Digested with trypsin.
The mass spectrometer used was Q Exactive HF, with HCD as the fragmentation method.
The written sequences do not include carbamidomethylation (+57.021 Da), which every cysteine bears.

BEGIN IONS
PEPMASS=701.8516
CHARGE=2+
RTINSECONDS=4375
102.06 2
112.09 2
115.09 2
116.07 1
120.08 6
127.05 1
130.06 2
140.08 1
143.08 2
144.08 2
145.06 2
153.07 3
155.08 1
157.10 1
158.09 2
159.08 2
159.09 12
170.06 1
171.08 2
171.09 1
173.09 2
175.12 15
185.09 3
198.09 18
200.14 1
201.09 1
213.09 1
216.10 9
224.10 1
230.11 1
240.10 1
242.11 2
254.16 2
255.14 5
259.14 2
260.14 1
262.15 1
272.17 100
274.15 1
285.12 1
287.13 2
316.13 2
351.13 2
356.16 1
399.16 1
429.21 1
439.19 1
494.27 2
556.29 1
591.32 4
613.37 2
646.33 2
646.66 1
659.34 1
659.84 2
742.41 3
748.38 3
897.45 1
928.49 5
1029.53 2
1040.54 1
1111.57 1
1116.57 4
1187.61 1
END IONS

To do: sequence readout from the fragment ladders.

With m/z 701.8516 and charge 2+, the precursor has a neutral mass of 1401.689 Da.

The y series is read from the C-terminus and starts from water plus a proton (19.018):
y1 175.12: +156.10 = R
y2 272.17: +97.05 = P
y(n) 613.37: +341.20 = a gap of unknown composition
y(n) 742.41: +129.04 = E
y(n) 928.49: +186.08 = W
y(n) 1029.53: +101.04 = T
y(n) 1116.57: +87.04 = S
y(n) 1187.61: +71.04 = A
The gap from the last y ion to the whole peptide (MH+) is 215.09, which corresponds to possibly N + T, or Q + S (order not shown)

b ions: N-terminus first, starting mass one proton (1.007):
b2 145.06: +144.05 = possibly G + S (order not shown)
b3 216.10: +71.04 = A
b4 287.13: +71.03 = A

Sequence with mass gaps: <gap 144.05>AASTWE<gap 341.20>PR.

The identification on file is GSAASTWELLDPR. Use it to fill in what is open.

The gap of 144.05 is GS, calculated 144.053.
The gap of 341.20 is LLD, calculated 341.195.
Total: 1401.689 Da calculated, 1401.689 Da from the precursor.

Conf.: 99%
Labelled peaks: y2 272.17, b3-18 198.09, y1 175.12, immonium W 159.09, b3 216.10, y2-17 255.14, y7 928.49, y9 1116.57, y6 742.41, internal-DP-28 185.09, internal-AA-28 115.09, internal-WE 316.13, y5 613.37, internal-SA 159.08, b2 145.06, y8 1029.53, b4 287.13, y1-17 158.09, a4 259.14, y2-18 254.16, immonium R-17 112.09, internal-AA 143.08, immonium E 102.06, internal-SAA 230.11, b2-18 127.05, internal-DP 213.09, y10 1187.61, internal-WEL 429.21, b5-18 356.16